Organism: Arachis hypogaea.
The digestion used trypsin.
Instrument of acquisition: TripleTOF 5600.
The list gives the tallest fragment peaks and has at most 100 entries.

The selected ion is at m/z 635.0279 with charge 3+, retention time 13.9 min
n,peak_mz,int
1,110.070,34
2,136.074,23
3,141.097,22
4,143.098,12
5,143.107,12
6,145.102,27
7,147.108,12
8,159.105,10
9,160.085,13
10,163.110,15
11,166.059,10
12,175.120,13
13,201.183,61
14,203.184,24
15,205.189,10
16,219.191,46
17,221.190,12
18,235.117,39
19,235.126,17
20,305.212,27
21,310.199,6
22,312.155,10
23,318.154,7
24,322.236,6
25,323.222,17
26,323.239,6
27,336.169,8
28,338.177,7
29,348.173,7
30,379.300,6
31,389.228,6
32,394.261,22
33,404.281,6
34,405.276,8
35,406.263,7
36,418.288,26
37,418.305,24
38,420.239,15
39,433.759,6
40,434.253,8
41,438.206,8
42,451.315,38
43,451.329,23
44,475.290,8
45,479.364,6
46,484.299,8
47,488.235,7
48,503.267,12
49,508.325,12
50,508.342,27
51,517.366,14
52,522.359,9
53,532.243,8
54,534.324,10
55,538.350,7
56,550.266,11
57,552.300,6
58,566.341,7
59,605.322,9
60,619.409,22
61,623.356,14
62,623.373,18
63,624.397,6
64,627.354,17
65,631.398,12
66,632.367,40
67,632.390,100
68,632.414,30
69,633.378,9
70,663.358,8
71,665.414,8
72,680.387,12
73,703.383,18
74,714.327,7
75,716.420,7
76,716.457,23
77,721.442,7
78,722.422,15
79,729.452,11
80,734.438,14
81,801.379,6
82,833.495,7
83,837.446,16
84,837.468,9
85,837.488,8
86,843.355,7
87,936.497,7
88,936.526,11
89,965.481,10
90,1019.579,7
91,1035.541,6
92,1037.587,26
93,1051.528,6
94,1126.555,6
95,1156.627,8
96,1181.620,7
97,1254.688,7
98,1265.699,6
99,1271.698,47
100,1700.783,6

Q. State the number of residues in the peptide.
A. Peptide length = 12 residues.

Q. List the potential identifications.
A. [iTRAQ8plex]-IVDPHTVDVDGK[iTRAQ8plex] - 0.99

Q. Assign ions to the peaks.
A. 451.315 is y1 +K[iTRAQ8plex], 508.342 is y2 +G, 623.373 is y3 +D, 722.422 is y4 +V, 837.468 is y5 +D, 936.526 is y6 +V, 1037.587 is y7 +T, 1271.698 is y9 +PH, 418.305 is b1 +[iTRAQ8plex]-I, 517.366 is b2 +V, 632.390 is b3 +D, 729.452 is b4 +P, 433.759 is b5^2 +H, 1019.579 is y7-18, 1156.627 is y8-18, 1254.688 is y9-17, 627.354 is y9-18^2, 312.155 is int. VDP, 336.169 is int. PHT, 550.266 is int. PHTVD, 110.070 is immonium H, 305.212 is cleaved tag

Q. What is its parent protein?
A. Glutathione reductase (Ahy_B06g079905, A0A444YGG9), residues 355 to 366; number of other genes with the same peptide: 1.